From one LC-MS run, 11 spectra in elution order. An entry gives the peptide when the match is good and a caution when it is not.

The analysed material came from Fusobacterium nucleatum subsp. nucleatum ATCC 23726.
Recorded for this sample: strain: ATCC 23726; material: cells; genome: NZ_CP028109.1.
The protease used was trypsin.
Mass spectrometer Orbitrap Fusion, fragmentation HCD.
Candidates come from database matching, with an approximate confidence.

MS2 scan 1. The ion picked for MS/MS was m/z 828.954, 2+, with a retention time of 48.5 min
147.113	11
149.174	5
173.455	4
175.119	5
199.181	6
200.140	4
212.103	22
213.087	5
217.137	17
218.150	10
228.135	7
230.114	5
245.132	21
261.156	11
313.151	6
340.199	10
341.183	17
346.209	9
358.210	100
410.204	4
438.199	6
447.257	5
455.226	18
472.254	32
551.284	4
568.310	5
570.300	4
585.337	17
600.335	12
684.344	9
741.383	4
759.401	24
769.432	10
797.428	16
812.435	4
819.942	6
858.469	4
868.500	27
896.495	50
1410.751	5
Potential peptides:
#1 ARAAAENIVPNTTGAAK selected as M+2: 99%
Modified residues: none; Share of listed intensity explained: 40%; Cleavages seen: 8 of 16; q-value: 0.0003
Identified fragments:
147.113,y1
200.140,y2-H2O
212.103,int TGA-H2O
218.150,y2
230.114,int TGA
313.151,int PNT
346.209,y4
447.257,y5
570.300,b6
684.344,b7
759.401,y8
769.432,a8
797.428,b8
858.469,y9
868.500,a9
896.495,b9

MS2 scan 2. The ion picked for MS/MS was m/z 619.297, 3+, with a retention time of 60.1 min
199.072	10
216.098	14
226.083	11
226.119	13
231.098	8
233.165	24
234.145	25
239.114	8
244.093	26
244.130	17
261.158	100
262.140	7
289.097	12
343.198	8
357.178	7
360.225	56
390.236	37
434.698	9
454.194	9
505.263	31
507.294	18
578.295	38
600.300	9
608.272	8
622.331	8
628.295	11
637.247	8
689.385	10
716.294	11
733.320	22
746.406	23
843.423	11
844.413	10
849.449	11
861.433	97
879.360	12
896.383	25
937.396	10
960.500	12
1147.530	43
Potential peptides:
#1 MKTEENYVN[+0.9840]GALDGVSK: 90%
Modified residues: deamidation on N9; Share of listed intensity explained: 49%; Cleavages seen: 8 of 16
Identified fragments:
216.098,int EN-CO
226.083,int EN-H2O
231.098,int TE
234.145,y2
244.093,int EN
244.130,y5-H2O++
357.178,int N[+0.9840]GAL
390.236,y4
505.263,y5
689.385,y7
716.294,b6-NH3
733.320,b6
746.406,y8
843.423,y9-H2O
844.413,y9-NH3
861.433,y9
879.360,b7-NH3
896.383,b7
960.500,y10

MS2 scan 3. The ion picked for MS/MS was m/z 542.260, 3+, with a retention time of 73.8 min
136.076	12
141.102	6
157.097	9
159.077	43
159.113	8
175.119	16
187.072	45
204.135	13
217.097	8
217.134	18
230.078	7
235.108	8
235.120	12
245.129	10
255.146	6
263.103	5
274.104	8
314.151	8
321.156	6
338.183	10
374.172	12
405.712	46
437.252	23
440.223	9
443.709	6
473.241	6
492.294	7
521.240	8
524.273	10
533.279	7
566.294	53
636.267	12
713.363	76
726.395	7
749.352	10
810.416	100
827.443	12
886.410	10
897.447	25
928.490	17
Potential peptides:
#1 GGSVC[+57.0215]PHTTSFGFIR selected as M+2: 80%
Identified fragments:
175.119,y1
405.712,y7-NH3++
492.294,y4
524.273,y9-H2O++
533.279,y9++
726.395,y6
810.416,y7-NH3
827.443,y7
928.490,y8

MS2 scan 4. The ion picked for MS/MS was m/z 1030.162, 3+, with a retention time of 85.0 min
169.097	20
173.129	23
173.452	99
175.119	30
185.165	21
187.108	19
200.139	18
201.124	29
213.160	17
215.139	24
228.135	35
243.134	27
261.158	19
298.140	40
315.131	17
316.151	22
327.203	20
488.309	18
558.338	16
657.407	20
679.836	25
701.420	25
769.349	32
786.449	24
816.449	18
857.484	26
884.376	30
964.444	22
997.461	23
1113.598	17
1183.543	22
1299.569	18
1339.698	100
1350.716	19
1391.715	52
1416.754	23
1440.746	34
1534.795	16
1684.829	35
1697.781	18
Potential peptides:
#1 VSELGDYSM[+15.9949]EYDLKTPEQQAEVANVVR selected as M+2: 90%
Modified residues: oxidation on M9; Share of listed intensity explained: 35%; Cleavages seen: 10 of 26; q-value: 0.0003
Identified fragments:
169.097,b2-H2O
175.119,y1
187.108,b2
298.140,b3-H2O
316.151,b3
327.203,int KTP
558.338,y5
657.407,y6
786.449,y7
857.484,y8
1113.598,y10
1339.698,y12
1440.746,y13

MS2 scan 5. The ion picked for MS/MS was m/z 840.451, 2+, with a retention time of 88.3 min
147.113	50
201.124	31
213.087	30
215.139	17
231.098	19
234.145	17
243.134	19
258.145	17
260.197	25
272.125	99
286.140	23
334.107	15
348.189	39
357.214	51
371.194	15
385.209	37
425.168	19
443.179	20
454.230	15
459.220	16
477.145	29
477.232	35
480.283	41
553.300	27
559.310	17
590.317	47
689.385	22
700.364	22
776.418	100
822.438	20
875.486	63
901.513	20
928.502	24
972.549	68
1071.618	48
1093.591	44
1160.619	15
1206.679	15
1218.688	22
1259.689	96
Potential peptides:
#1 KTDEIGTLNLN[+0.9840]GYIK: 80%
Identified fragments:
147.113,y1
260.197,y2
480.283,y4
822.438,y7
1093.591,y10
1206.679,y11

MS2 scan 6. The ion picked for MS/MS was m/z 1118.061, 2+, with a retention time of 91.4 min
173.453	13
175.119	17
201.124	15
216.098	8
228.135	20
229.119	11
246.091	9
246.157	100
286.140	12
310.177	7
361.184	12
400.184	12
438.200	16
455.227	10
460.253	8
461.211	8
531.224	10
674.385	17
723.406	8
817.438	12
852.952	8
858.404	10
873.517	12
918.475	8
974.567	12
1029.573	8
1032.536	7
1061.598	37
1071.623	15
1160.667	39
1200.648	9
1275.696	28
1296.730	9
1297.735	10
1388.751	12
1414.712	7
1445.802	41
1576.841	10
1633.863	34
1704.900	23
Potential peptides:
#1 GDLNMAGMGLDVSTGK[+14.0157]TIVDAR: 90%
Modified residues: methylation on K16; Share of listed intensity explained: 78%; Cleavages seen: 16 of 21; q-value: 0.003
Identified fragments:
175.119,y1
201.124,int DL-CO
228.135,int LN
229.119,int DL
246.091,int NM
246.157,y2
286.140,b3
361.184,y3
400.184,b4
460.253,y4
531.224,b5
674.385,y6
723.406,y14++
817.438,y16++
852.952,y17++
873.517,y8
918.475,y18++
974.567,y9
1061.598,y10
1160.667,y11
1275.696,y12
1445.802,y14
1576.841,y15
1633.863,y16
1704.900,y17

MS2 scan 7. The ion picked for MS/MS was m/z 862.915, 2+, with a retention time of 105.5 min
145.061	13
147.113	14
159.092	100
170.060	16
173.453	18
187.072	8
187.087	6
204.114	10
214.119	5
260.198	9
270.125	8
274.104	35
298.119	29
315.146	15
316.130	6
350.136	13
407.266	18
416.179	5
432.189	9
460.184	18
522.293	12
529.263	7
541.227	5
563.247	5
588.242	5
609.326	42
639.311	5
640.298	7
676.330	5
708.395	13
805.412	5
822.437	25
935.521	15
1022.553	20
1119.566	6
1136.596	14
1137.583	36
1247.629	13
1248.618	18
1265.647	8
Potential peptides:
#1 SGEWQN[+0.9840]SINVSDFIK: 95%
Modified residues: deamidation on N6; Share of listed intensity explained: 83%; Cleavages seen: 13 of 14; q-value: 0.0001
Identified fragments:
145.061,b2
147.113,y1
159.092,imm(W)
187.072,int GE
214.119,int NV
260.198,y2
274.104,b3
298.119,int EW-H2O
315.146,int WQ
316.130,int EW
350.136,int SDF
407.266,y3
416.179,int NVSD
432.189,a4
460.184,b4
522.293,y4
588.242,b5
609.326,y5
708.395,y6
805.412,y7-NH3
822.437,y7
935.521,y8
1022.553,y9
1119.566,y10-H2O
1137.583,y10
1247.629,y11-H2O
1248.618,y11-NH3
1265.647,y11

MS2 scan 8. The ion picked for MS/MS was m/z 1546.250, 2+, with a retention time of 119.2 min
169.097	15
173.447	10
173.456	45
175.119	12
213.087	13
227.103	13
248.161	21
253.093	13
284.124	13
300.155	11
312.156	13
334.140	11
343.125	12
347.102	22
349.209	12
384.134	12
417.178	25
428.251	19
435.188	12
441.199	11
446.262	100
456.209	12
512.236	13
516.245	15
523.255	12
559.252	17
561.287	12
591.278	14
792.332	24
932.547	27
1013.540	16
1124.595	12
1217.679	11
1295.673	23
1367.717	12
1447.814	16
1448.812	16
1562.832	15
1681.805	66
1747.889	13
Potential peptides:
#1 DSGTLFLDLGANSDSKPEFLNQFATMGSK selected as M+1: 55%
Identified fragments:
343.125,b4-H2O
456.209,b5-H2O
523.255,y5

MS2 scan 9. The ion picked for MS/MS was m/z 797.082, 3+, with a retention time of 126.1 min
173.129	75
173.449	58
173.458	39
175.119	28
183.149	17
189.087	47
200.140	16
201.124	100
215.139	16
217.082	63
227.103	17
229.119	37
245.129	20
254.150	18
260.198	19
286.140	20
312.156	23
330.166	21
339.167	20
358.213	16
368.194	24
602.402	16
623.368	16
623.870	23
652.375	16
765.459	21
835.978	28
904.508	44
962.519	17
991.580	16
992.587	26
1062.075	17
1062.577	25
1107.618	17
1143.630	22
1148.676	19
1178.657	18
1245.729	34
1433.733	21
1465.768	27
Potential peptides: no reliable match

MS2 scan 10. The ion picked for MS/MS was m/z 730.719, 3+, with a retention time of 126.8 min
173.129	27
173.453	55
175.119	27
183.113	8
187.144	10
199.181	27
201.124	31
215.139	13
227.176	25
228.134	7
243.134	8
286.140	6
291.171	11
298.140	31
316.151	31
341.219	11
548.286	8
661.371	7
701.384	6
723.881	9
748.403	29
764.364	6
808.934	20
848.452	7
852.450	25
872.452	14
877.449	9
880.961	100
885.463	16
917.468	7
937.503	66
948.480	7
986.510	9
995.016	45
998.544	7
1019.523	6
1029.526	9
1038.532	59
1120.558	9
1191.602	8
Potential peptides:
#1 LSDLGSGIYREIHSLLMER selected as M+1: 99%
Modified residues: none; Share of listed intensity explained: 81%; Cleavages seen: 13 of 18; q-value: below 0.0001
Identified fragments:
173.129,a2
175.119,y1
183.113,b2-H2O
199.181,int LL-CO
201.124,b2
215.139,int EI-CO
227.176,int LL
243.134,int EI
286.140,int DLG
298.140,b3-H2O
316.151,b3
548.286,y4
661.371,y5
723.881,y11++
748.403,y6
808.934,y13++
852.450,y14++
872.452,y15-NH3++
880.961,y15++
885.463,y7
937.503,y16++
986.510,y17-NH3++
995.016,y17++
998.544,y8
1029.526,y18-H2O++
1038.532,y18++
1191.602,b11

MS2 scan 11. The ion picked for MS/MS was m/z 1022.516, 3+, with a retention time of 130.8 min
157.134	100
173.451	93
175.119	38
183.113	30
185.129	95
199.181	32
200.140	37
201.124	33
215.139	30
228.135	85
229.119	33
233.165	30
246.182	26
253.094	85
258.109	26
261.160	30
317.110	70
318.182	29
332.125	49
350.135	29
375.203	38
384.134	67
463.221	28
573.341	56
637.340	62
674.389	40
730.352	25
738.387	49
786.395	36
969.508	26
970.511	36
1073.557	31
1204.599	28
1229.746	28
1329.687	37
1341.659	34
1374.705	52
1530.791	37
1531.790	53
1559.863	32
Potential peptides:
#1 AIINFMLDVHTLEEGYTEHITPFM[+15.9949]VK selected as M+1: 30%
#2 ALINFMLDVHTLEEGYTEHITPFM[+15.9949]VK selected as M+1: 30%
The sequence fits with Ile and with Leu.
Identified fragments (first sequence):
157.134,a2
185.129,b2
246.182,y2
332.125,int EGY-H2O
350.135,int EGY
375.203,y3-H2O
573.341,y5-CH4SO
637.340,y5
674.389,y6-CH4SO
738.387,y6
970.511,y8-H2O
1374.705,y12-CH4SO